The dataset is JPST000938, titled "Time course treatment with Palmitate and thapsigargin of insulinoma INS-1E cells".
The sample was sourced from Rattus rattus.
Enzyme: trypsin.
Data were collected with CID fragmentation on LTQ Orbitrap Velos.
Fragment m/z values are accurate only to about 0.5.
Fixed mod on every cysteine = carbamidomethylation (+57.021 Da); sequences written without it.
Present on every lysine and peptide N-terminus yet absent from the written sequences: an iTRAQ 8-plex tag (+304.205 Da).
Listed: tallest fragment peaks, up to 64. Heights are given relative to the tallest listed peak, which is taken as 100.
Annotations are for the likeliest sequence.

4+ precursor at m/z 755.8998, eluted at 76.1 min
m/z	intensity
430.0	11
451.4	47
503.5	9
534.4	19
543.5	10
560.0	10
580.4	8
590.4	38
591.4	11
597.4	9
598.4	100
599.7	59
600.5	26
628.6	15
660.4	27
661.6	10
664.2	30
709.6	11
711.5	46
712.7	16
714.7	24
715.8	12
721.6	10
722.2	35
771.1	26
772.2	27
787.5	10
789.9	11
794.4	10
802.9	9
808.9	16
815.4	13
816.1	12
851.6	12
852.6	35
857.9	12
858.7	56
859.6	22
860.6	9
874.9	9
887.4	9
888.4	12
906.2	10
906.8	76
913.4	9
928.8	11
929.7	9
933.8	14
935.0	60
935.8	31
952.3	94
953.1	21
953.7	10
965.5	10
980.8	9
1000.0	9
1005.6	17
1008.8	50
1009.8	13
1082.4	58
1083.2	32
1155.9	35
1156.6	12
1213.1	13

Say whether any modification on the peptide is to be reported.
Yes. Modification entry: oxidation on M18 and oxidation on M21.

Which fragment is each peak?
451.4  y1 +K
598.4  y2 +M[Oxidation]
711.5  y3 +L
858.7  y4 +F
430.0  y4²⁺
1005.6  y5 +M[Oxidation]
503.5  y5²⁺
560.0  y6²⁺ +L
590.4  b3 +GLD
543.5  b7²⁺
628.6  b9²⁺ +IG
664.2  b10²⁺ +A
714.7  b11²⁺ +T
772.2  b12²⁺ +D
952.3  b16²⁺
1008.8  b17²⁺ +L
1082.4  b18²⁺ +M[Oxidation]
1155.9  b19²⁺ +F
580.4  y2-H2O
887.4  b15²⁺ or y21³⁺
591.4  b3 isotope
712.7  y3 isotope
859.6  y4 isotope

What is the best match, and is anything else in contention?
1) GLDPERIIGATDSSGELM[Oxidation]FLM[Oxidation]K (firm)